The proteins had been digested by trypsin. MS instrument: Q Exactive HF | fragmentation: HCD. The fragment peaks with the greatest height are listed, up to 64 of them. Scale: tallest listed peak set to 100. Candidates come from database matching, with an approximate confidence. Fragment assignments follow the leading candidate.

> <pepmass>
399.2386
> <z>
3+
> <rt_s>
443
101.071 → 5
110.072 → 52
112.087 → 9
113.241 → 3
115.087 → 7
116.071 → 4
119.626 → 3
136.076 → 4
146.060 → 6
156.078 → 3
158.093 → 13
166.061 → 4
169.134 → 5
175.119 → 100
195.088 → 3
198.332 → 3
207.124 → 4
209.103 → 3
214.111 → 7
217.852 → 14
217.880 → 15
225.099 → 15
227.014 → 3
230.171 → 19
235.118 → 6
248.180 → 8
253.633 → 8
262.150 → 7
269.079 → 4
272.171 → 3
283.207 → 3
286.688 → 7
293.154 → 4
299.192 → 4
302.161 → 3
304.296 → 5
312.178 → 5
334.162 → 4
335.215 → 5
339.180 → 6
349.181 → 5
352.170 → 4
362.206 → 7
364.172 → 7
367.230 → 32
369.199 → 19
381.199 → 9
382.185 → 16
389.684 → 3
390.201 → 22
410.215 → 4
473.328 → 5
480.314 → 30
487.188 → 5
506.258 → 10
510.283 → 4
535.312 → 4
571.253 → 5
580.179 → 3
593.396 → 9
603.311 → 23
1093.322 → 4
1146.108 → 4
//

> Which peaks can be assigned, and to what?
y_1 +R at 175.119; y_2 +H at 312.178; y_3 +G at 369.199; y_4 +H at 506.258; y_4++ at 253.633; y_5 +P at 603.311; y_5++ at 302.161; b_1 +[TMT6plex]-H at 367.230; b_2 +L at 480.314; b_3 +I at 593.396; y_1-NH3 at 158.093; y_3-NH3 at 352.170; int(HG) at 195.088; int(PH-CO) at 207.124; int(PH) at 235.118; imm(H) at 110.072; imm(R-NH3) at 112.087; cleaved tag at 230.171

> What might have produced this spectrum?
{"[TMT6plex]-HLIPHGHR": "99%"}

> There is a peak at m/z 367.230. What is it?
The signal at m/z 367.230 corresponds to b_1, namely the first residue (H), charge 1+.

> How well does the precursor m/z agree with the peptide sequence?
The theoretical value, m/z 399.2385, yields a relative error of +0.2 ppm.